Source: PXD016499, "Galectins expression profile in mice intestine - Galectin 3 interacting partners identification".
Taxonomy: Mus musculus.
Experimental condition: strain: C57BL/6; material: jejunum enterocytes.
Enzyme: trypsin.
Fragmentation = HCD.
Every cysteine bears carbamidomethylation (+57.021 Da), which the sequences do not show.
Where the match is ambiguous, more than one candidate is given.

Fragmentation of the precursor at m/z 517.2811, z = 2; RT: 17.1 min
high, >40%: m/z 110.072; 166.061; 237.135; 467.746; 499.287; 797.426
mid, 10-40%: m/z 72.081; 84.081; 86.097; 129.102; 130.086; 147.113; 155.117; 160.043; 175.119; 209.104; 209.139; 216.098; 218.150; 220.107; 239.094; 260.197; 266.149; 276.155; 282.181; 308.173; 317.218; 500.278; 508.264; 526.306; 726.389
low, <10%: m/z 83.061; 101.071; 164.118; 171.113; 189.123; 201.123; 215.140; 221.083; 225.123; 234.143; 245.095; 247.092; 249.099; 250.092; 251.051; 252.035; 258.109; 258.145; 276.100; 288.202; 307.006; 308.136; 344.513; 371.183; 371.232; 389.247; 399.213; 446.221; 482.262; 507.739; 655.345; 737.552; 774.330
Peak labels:
y1 +R 175.119
y2 +L 288.202
y3 +T 389.247
y4 +H 526.306
y5 +E 655.345
y6 +A 726.389
y7 +A 797.426
y7^2 399.213
y8^2 +H 467.746
b2 +VH 237.135
b3 +A 308.173
a2 209.139
int. HA 209.104
int. TL 215.140
imm V 72.081
imm L/I 86.097
imm H 110.072
Likeliest peptide: VHAAEHTLR, 0.99
Mods: none | Calculated monoisotopic mass: 1032.5465 Da | Error: +1.1 ppm | Bonds covered: 8 of 8 | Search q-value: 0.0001 | Species: Mus musculus | Residues the ladder does not order: none